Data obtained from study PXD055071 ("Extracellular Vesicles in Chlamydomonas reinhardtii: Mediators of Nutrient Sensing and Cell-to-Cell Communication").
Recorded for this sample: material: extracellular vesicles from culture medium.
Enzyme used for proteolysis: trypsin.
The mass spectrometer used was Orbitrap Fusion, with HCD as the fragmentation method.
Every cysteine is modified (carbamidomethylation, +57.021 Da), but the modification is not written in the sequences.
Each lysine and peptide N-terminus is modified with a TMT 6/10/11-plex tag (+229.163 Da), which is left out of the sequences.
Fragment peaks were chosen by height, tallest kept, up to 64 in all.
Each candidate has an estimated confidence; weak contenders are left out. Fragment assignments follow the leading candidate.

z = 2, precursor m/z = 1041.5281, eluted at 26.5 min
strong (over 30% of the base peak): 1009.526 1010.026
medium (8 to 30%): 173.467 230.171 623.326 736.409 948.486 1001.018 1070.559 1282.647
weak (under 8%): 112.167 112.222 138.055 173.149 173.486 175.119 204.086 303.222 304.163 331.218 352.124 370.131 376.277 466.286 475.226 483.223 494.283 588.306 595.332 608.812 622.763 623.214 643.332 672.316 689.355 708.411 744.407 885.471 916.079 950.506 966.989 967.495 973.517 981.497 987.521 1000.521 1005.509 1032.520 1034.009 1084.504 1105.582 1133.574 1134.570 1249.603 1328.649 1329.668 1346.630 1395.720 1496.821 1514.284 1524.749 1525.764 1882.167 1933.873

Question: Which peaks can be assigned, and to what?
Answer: y1 175.119 | intact tag 230.171 | a1 303.222 | y2 304.163 | b1 331.218 | a2 466.286 | y4 475.226 | b2 494.283 | y5 588.306 | a3 595.332 | b3 623.326 | y6 689.355 | a4 708.411 | b4 736.409 | b6 948.486 | b7 1005.509 | p-CH4SO(2+) 1009.526 | p-CH4SO(2+) iso1 1010.026 | p-H2O(2+) 1032.520 | y10-CH4SO 1070.559 | b8 1133.574 | y10 1134.570 | y11 1249.603 | y12-CH4SO 1282.647 | y12 1346.630 | y13-CH4SO 1395.720

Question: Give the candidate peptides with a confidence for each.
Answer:
* TYELPDGQM[+15.9949]ITIGNER - firm, 99%